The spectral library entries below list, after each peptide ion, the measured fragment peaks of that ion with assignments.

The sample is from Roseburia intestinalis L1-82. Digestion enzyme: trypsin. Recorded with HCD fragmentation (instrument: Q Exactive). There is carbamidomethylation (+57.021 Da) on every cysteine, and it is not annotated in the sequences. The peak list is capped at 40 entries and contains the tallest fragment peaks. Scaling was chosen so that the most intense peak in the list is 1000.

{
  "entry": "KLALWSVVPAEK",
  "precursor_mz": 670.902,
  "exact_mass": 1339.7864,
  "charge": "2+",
  "ions": [[101.108, 101, "a1"], [129.102, 1000, "y1-18"], [130.086, 120, "y1-17"], [141.102, 55, "internal PA-28"], [147.113, 173, "y1"], [155.118, 99], [159.092, 107, "imm. W"], [169.097, 117, "internal PA"], [185.128, 60, "internal LA"], [197.165, 165], [199.180, 48], [214.191, 49, "a2"], [224.176, 73, "b2-18"], [225.160, 44, "b2-17"], [240.134, 56], [242.186, 81, "b2"], [258.145, 151, "y2-18"], [276.155, 132, "y2"], [295.212, 60, "b3-18"], [296.197, 43, "b3-17"], [298.139, 165, "internal PAE"], [313.223, 85, "b3"], [347.192, 64, "y3"], [355.176, 45], [398.312, 89, "a4"], [426.234, 64, "y4-18"], [426.307, 86, "b4"], [444.245, 965, "y4"], [539.297, 66], [543.314, 116, "y5"], [584.391, 41, "a5"], [612.386, 49, "b5"], [642.382, 45, "y6"], [729.414, 166, "y7"], [798.486, 68, "b7"], [897.555, 132, "b8"], [915.492, 190, "y8"], [1028.578, 73, "y9"], [1099.615, 129, "y10"], [1212.700, 46, "y11"]]
}
ID confidence: confident